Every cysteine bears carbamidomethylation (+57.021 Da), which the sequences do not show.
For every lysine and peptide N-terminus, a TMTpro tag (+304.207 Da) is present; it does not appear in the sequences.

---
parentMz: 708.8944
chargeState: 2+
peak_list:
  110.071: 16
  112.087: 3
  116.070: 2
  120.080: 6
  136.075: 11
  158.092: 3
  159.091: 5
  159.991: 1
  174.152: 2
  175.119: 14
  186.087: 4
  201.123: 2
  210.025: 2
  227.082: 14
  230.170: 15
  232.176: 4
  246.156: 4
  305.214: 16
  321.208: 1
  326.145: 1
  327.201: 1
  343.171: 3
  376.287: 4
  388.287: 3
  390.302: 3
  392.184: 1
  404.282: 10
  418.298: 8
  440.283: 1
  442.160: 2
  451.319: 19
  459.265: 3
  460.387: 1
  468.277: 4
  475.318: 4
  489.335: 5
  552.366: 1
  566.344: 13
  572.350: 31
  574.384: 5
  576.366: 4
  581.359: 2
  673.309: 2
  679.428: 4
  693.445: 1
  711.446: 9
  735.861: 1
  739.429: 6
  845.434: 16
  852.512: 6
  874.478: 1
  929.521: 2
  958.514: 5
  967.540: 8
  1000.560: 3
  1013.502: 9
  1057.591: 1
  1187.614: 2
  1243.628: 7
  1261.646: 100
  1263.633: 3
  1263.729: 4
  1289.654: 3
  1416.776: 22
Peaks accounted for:
175.119: y1 +R
246.156: y2 +A
459.265: y4 +VN
572.350: y5 +L
1013.502: y8 +YYD
404.282: b1 +V
845.434: b4 +YYD
958.514: b5 +L
1057.591: b6 +V
158.092: y1-NH3
343.171: y3-NH3
376.287: a1
1416.776: precursor
327.201: LVN internal
392.184: YDL internal
442.160: YYD internal
112.087: imm. R-NH3
136.075: imm. Y
305.214: tag ion
Proposed peptide: VYYDLVNAR
P(correct): 0.98
Modified residues: only the fixed ones
Formula: C59[13C]7H102N14[15N]2O18
Explained intensity: 34%
Bonds covered: 6 of 8
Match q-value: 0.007
Observed mass: 1415.774 Da
Order taken from the database: Y2-D4

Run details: Proteolytic enzyme: trypsin. The instrument used was Orbitrap Exploris 480. Multiply charged fragments may be listed at their singly charged m/z, since the data were charge-deconvoluted.